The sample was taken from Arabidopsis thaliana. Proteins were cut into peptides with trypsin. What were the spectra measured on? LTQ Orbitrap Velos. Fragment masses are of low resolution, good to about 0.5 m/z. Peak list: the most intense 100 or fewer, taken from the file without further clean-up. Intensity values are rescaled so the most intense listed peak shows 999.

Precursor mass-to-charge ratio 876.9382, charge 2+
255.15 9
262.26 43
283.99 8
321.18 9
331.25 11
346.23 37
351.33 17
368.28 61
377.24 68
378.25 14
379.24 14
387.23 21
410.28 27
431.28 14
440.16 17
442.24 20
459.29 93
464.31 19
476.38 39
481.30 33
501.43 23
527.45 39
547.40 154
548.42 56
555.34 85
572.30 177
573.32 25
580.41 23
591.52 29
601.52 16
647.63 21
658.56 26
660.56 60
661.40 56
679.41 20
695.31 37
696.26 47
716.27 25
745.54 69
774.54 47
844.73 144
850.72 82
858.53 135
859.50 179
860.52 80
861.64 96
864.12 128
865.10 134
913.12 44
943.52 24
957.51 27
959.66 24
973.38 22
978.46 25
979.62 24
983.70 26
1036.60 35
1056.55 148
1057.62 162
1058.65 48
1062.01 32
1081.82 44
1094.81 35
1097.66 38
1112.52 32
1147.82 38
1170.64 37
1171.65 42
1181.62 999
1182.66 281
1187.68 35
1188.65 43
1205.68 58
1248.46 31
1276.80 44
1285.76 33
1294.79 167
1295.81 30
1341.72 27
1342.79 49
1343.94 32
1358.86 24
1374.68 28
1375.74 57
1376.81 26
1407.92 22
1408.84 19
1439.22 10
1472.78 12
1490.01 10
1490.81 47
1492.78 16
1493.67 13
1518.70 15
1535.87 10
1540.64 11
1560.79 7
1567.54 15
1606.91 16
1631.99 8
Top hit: NAC(cam)IIPGYM(ox)VEGTLAK
Estimated probability: 0.99
PTMs: carbamidomethylation on C3 and oxidation on M9 | Elemental formula: C76H125N19O24S2 | Calculated monoisotopic mass: 1751.8586 Da | Precursor error: +1.8 ppm | Cleavages seen: 5 of 15 | Precursor neutral mass: 1751.862 Da
Assignments: 331.25: y3; 1181.62: y11; 591.52: y11++; 1294.79: y12; 1407.92: y13; 346.23: b3; 459.29: b4; 572.30: b5; 1036.60: b9; 1276.80: y12-H2O; 442.24: b4-NH3; 555.34: b5-NH3; 573.32: b5 13C; 1182.66: y11 13C; 1295.81: y12 13C; 1408.84: y13 13C